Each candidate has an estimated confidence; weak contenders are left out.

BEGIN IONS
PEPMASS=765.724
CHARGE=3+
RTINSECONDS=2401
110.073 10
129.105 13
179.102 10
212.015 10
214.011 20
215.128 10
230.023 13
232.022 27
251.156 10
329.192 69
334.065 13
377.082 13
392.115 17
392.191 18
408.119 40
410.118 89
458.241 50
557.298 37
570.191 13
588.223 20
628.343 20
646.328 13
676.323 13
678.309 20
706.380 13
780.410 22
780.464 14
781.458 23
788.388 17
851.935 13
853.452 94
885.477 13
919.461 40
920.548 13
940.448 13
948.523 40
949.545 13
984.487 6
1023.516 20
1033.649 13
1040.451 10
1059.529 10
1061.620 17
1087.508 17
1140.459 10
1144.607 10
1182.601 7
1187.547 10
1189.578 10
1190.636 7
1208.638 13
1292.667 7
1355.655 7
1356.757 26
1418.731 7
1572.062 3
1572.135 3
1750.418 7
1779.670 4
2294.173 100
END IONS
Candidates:
1. GDRLPLGAPALM[+15.9949]M[+15.9949]SPQAVEPGR - 90%
Formula: C97H163N29O31S2
Theoretical neutral mass: 2294.1511 Da
Matched intensity: 35%
Cleavages seen: 9 of 21
Residues the ladder does not order: G1-A10, P15-Q16, P20-R22
Peak identities: {"y_3+": 329.19, "y_4+": 458.24, "y_5+": 557.30, "y_6+": 628.34, "y_8+": 853.45, "b_18++": 919.46, "b_10+": 948.52, "b_20-H2O++": 1023.52, "b_11+": 1061.62, "y_10+": 1087.51, "b_12-H2O+": 1190.64, "b_12+": 1208.64, "b_13+": 1355.66}

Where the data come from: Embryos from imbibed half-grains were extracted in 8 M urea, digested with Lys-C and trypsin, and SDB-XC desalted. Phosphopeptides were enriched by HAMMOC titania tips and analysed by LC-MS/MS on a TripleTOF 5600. Sample details: organism: Hordeum vulgare; strain: Golden Promise; material: embryo; extract: phosphopeptide enrichment (HAMMOC, titania). The peptides come from proteins digested with trypsin. What were the spectra measured on? TripleTOF 5600.